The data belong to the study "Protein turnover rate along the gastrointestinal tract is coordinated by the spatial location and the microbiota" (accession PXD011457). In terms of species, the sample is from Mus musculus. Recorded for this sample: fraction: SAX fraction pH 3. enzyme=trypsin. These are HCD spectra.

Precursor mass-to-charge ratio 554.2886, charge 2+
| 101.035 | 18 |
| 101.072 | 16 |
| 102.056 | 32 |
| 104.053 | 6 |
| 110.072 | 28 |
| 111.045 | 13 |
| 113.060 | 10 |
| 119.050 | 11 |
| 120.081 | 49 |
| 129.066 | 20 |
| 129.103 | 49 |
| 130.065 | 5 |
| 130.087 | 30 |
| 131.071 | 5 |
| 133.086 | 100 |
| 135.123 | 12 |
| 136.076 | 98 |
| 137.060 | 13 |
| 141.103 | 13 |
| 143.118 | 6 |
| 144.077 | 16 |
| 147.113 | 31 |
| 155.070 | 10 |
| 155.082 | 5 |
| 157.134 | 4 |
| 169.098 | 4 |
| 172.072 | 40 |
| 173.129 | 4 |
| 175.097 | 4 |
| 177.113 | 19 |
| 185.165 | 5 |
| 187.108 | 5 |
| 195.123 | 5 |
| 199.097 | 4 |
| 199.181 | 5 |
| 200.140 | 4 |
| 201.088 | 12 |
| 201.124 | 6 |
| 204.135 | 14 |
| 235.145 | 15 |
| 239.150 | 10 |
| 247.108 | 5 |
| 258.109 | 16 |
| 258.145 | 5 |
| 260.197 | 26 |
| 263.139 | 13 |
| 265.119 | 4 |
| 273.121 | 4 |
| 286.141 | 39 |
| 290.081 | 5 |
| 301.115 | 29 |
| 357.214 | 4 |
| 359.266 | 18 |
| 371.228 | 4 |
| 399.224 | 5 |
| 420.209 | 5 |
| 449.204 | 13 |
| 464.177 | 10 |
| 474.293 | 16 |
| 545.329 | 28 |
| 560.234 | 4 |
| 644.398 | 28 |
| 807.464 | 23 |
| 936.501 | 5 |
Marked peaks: 136.076 immonium Y, 129.103 y_1-H2O+, 172.072 b_2+, 286.141 int VAD, 102.056 immonium E, 147.113 y_1+, 130.087 y_1-NH3+, 301.115 b_3+, 644.398 y_6+, 545.329 y_5+, 260.197 y_2+, 807.464 y_7+, 359.266 y_3+, 101.035 b_1+, 474.293 y_4+, 144.077 a_2+, 449.204 int YVAD, 464.177 b_4+, 399.224 int ADVL, 936.501 y_8+, 273.121 a_3+
Proposed peptide: (+43.01)-GAEYVADVLK [85%]
PTMs: carbamylation on the N-terminus; Intensity explained: 52%; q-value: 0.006; Order taken from the database: none